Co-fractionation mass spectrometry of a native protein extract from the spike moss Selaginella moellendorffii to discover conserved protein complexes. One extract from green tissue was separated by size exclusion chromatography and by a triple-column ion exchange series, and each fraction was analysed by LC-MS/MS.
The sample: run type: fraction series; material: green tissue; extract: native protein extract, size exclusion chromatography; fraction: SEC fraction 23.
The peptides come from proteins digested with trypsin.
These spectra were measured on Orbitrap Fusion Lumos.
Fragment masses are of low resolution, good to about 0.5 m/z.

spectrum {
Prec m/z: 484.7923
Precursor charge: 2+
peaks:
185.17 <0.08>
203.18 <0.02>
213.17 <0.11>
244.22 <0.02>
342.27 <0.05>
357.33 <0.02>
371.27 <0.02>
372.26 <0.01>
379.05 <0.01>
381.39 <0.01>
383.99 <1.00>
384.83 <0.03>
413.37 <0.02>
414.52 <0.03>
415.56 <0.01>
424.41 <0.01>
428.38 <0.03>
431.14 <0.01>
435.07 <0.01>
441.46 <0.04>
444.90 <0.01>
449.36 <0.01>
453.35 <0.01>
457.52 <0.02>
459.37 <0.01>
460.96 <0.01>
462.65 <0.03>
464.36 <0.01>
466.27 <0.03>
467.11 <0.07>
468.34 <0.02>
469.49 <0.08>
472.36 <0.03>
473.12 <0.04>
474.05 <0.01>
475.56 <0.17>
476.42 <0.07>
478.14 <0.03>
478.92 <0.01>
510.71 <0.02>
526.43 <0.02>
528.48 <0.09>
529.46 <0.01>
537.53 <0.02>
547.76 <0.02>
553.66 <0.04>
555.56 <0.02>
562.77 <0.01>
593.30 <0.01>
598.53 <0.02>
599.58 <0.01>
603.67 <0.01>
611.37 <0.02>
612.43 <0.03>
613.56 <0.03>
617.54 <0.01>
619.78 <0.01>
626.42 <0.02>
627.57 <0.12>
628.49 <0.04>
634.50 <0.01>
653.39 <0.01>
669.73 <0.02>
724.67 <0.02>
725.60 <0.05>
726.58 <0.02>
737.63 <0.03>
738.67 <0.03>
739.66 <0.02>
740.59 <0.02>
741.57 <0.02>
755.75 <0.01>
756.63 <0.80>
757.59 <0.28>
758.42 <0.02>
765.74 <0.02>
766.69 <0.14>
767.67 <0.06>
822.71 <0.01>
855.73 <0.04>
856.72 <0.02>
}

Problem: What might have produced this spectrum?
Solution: IVEVNPLGK
ID confidence: almost certain, 99%
Alternative assignments: none

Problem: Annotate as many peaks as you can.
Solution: 213.17 is b2, 342.27 is b3, 414.52 is y4, 415.56 is y4 isotope, 428.38 is y8++, 441.46 is b4, 528.48 is y5, 529.46 is y5 isotope, 555.56 is b5, 627.57 is y6, 628.49 is y6 isotope, 737.63 is a7, 738.67 is y7-H2O, 756.63 is y7, 757.59 is y7 isotope, 855.73 is y8, 856.72 is y8 isotope

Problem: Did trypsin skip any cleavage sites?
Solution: It has none.

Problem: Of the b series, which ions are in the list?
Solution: b2, b3, b4 and b5.